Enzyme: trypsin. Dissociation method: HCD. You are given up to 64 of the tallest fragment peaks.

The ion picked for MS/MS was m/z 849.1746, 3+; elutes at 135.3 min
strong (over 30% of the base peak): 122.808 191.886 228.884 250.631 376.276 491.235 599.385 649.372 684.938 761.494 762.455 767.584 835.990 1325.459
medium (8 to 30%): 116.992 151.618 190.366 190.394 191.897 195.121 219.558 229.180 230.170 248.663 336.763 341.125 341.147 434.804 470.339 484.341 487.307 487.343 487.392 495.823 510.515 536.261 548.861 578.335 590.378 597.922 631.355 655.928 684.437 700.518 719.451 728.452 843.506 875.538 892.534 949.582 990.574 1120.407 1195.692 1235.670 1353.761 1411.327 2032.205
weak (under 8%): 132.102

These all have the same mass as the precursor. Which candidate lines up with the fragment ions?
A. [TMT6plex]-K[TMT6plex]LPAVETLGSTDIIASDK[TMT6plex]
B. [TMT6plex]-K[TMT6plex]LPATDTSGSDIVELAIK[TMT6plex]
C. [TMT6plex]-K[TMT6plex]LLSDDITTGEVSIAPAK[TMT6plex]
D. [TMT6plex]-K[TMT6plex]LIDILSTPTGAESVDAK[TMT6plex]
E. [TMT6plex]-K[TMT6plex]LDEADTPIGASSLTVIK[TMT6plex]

A ([TMT6plex]-K[TMT6plex]LPAVETLGSTDIIASDK[TMT6plex]). Matching b and y ions: 16 for A, 3 for B, 2 for C, 2 for D and 2 for E.

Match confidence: high, 99%
Identified fragments: 230.170 intact tag | 376.276 y1 | 434.804 b4^2 | 484.341 b5^2 | 548.861 b6^2 | 578.335 y3 | 590.378 b7-H2O^2 | 599.385 b7^2 | 649.372 y4 | 655.928 b8^2 | 684.437 b9^2 | 700.518 b2 | 762.455 y5 | 835.990 b12^2 | 843.506 precursor-NH3^3 | 875.538 y6 | 892.534 b13^2 | 990.574 y7 | 1235.670 y10